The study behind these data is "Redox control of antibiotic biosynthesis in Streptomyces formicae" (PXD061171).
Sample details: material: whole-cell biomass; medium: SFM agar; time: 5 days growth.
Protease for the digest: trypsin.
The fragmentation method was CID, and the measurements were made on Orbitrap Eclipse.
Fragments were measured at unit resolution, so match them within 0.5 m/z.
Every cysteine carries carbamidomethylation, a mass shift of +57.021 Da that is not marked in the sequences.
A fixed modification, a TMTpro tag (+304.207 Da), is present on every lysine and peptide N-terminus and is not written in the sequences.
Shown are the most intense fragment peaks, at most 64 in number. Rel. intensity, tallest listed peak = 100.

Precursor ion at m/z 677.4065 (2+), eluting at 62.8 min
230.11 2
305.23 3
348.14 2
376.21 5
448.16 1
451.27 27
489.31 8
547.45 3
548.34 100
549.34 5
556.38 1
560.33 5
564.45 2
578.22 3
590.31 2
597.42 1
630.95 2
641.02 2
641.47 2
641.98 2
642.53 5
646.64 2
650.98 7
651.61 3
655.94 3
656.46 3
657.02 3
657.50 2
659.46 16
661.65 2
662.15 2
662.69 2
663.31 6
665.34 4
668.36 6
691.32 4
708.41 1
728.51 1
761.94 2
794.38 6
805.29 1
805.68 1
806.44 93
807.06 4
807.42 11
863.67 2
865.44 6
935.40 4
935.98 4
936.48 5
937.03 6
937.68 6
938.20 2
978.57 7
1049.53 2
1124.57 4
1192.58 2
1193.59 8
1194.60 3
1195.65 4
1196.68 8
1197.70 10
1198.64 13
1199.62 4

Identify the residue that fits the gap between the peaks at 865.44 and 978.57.
gap=113.13; residue=leucine or isoleucine (L/I); residue mass=113.08

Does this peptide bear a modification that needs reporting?
The answer is no.

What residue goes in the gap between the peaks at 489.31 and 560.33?
Here the gap is 71.02, a match for alanine (A) with its residue mass of 71.04.

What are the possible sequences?
* ALAMDPK | firm, 99%

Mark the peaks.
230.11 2 none
305.23 3 none
348.14 2 none
376.21 5 b1
448.16 1 none
451.27 27 y1
489.31 8 b2
547.45 3 none
548.34 100 y2
549.34 5 y2+i
556.38 1 none
560.33 5 b3
564.45 2 none
578.22 3 none
590.31 2 none
597.42 1 none
630.95 2 none
641.02 2 none
641.47 2 none
641.98 2 none
642.53 5 none
646.64 2 none
650.98 7 none
651.61 3 none
655.94 3 none
656.46 3 none
657.02 3 none
657.50 2 none
659.46 16 none
661.65 2 none
662.15 2 none
662.69 2 none
663.31 6 y3
665.34 4 none
668.36 6 parent-18(2+)
691.32 4 b4
708.41 1 none
728.51 1 none
761.94 2 none
794.38 6 y4
805.29 1 none
805.68 1 none
806.44 93 b5
807.06 4 none
807.42 11 none
863.67 2 none
865.44 6 y5
935.40 4 none
935.98 4 none
936.48 5 none
937.03 6 none
937.68 6 none
938.20 2 none
978.57 7 y6
1049.53 2 none
1124.57 4 none
1192.58 2 none
1193.59 8 none
1194.60 3 none
1195.65 4 none
1196.68 8 none
1197.70 10 none
1198.64 13 none
1199.62 4 none

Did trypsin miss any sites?
None were missed.